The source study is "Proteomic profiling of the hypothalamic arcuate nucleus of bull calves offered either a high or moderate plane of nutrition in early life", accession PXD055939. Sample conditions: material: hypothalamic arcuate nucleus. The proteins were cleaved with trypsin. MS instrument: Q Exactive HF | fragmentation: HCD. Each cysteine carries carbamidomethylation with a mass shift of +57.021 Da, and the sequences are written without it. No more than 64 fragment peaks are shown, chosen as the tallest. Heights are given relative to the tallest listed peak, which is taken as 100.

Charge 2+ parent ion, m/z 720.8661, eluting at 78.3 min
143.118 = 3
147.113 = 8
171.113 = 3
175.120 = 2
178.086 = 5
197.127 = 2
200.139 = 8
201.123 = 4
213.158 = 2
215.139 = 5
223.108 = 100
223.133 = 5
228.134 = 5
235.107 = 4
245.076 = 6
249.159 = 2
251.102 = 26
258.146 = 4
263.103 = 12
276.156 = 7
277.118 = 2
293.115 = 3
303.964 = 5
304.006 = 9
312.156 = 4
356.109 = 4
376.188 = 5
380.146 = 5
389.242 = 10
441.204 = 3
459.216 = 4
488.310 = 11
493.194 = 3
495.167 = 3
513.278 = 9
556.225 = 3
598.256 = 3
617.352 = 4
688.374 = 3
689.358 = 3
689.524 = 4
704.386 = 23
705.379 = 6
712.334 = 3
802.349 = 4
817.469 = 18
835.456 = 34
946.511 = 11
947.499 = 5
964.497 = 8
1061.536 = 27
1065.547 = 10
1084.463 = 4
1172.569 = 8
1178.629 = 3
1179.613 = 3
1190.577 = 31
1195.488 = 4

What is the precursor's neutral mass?
It is 1439.718 Da, since (m/z − 1.00728) × 2 gives that value.

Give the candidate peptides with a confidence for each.
FDLTEPSYELVK (almost certain)

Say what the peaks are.
mz,ion
147.113,y1
235.107,a2
263.103,b2
376.188,b3
488.310,y4
835.456,y7
964.497,y8
1065.547,y9
1178.629,y10